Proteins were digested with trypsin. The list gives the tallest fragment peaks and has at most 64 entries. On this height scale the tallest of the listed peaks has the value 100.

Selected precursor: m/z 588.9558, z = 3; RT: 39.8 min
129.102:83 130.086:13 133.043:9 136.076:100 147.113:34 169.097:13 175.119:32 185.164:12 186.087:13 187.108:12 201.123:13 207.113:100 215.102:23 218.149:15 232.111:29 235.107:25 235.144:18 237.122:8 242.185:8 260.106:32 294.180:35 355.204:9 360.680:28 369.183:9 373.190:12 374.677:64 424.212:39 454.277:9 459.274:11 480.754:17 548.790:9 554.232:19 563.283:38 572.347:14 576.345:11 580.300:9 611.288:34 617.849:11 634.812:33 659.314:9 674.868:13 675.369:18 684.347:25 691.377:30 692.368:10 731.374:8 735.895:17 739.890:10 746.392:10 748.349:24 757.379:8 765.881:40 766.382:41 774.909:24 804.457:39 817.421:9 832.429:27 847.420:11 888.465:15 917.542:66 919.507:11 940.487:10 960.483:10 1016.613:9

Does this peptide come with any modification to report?
Yes, specifically deamidation on N6.

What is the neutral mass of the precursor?
First m/z − 1.00728, then × 3: 1763.846 Da.

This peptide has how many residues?
16 residues in total.

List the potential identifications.
SFYVGN[+0.9840]GVKNEDVHAK
Match probability: 95%

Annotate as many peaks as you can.
- 129.102: y1-18
- 130.086: y1-17
- 136.076: immonium Y
- 147.113: y1
- 201.123: y2-17
- 207.113: a2
- 218.149: y2
- 235.107: b2
- 355.204: y3
- 454.277: y4
- 548.790: y10(2+)
- 634.812: y12(2+)
- 684.347: y13(2+)
- 765.881: y14(2+)
- 766.382: y14(2+)+i
- 940.487: y8

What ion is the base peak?
The signal at m/z 136.076 is annotated immonium Y: the immonium ion of tyrosine.

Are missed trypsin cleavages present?
1 altogether: after K9.

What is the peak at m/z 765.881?
mz=765.881; ion=y14(2+); description=the last 14 residues (YVGNGVKNEDVHAK), charge 2+

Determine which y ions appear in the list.
y1, y2, y3, y4, y8, y10, y12, y13 and y14.